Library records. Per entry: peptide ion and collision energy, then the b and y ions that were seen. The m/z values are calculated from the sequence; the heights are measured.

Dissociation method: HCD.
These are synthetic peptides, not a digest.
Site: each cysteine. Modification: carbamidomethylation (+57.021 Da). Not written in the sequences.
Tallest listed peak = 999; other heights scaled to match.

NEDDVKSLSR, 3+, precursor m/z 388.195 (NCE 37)
mz[175.119]=180 y1
mz[244.093]=20 b2
mz[262.151]=420 y2
mz[295.685]=110 y5 2+
mz[345.219]=60 y6 2+
mz[375.235]=200 y3
mz[402.732]=40 y7 2+
mz[460.246]=30 y8 2+
mz[462.267]=999 y4
mz[590.362]=340 y5
mz[689.430]=40 y6
mz[804.457]=10 y7

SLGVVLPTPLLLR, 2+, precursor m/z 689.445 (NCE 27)
mz[175.119]=10 y1
mz[201.123]=70 b2
mz[258.145]=210 b3
mz[357.213]=220 b4
mz[405.266]=30 y7 2+
mz[456.282]=170 b5
mz[461.808]=30 y8 2+
mz[569.366]=90 b6
mz[611.424]=30 y5
mz[712.472]=10 y6
mz[809.524]=999 y7
mz[922.608]=360 y8
mz[1021.677]=400 y9
mz[1177.767]=70 y11

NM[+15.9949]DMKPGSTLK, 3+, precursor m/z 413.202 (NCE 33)
mz[147.113]=310 y1
mz[260.197]=70 y2
mz[262.086]=100 b2
mz[301.679]=250 y6 2+
mz[361.245]=60 y3
mz[365.727]=120 y7 2+
mz[377.113]=130 b3
mz[431.247]=120 y8 2+
mz[448.277]=80 y4
mz[488.760]=80 y9 2+
mz[505.298]=210 y5
mz[508.153]=10 b4
mz[562.278]=30 y10 2+
mz[602.351]=999 y6
mz[730.446]=70 y7

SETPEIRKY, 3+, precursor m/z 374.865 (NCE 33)
mz[182.081]=80 y1
mz[217.082]=260 b2
mz[290.184]=60 y4 2+
mz[310.176]=60 y2
mz[318.130]=20 b3
mz[354.706]=20 y5 2+
mz[403.232]=999 y6 2+
mz[453.756]=90 y7 2+
mz[466.277]=160 y3
mz[579.361]=589 y4
mz[708.404]=829 y5
mz[805.457]=390 y6

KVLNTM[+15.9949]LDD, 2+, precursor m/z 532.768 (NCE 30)
mz[134.045]=500 y1
mz[228.171]=170 b2
mz[249.072]=999 y2
mz[278.676]=30 b5 2+
mz[341.255]=480 b3
mz[352.194]=320 b6 2+
mz[362.156]=190 y3
mz[408.736]=30 b7 2+
mz[455.298]=130 b4
mz[466.250]=60 b8 2+
mz[509.191]=100 y4
mz[556.345]=310 b5
mz[610.239]=100 y5
mz[703.381]=859 b6
mz[724.282]=50 y6
mz[816.465]=410 b7
mz[837.366]=40 y7
mz[931.492]=270 b8